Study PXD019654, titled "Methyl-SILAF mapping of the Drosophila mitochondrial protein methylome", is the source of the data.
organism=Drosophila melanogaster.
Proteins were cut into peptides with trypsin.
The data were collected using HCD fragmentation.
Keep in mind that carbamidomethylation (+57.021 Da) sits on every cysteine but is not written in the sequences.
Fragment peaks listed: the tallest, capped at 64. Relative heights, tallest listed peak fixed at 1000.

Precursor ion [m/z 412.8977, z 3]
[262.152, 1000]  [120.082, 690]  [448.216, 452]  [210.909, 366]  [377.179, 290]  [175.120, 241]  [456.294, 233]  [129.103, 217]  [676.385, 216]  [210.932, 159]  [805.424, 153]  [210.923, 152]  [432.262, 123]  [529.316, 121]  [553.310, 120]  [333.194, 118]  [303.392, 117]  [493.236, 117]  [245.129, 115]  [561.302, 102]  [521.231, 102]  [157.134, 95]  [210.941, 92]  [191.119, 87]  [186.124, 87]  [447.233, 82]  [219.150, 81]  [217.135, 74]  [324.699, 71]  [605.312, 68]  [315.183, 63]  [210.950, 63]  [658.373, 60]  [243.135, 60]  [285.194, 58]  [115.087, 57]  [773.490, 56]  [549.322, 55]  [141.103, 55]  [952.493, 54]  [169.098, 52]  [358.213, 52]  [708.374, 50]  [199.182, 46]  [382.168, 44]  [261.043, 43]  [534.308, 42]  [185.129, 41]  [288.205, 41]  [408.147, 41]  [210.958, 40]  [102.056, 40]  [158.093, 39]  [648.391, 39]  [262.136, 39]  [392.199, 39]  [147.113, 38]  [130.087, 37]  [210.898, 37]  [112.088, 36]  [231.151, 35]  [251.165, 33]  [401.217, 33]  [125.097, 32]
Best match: VGKFPFLAN[Deamidated]SR (99%)
PTMs: deamidation on N9
Formula: C58H89N15O15
Share of listed intensity explained: 60%
Backbone bonds with an ion: 8 of 10
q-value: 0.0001
Organism: Drosophila melanogaster
Stretches of unproven order: V1-K3
Labelled peaks: y_1 175.120; y_2 262.152; y_3 377.179; y_4 448.216; y_5 561.302; y_6 708.374; y_7 805.424; y_8 952.493; b_3 285.194; b_4 432.262; b_5 529.316; b_6 676.385; y_1-NH3 158.093; y_2-NH3 245.129; b_6-H2O 658.373; a_2 129.103; a_6 648.391; LA-CO internal 157.134; LA internal 185.129; GK internal 186.124; GKF internal 333.194; PFL internal 358.213; FPF internal 392.199; imm(R-NH3) 112.088; imm(F) 120.082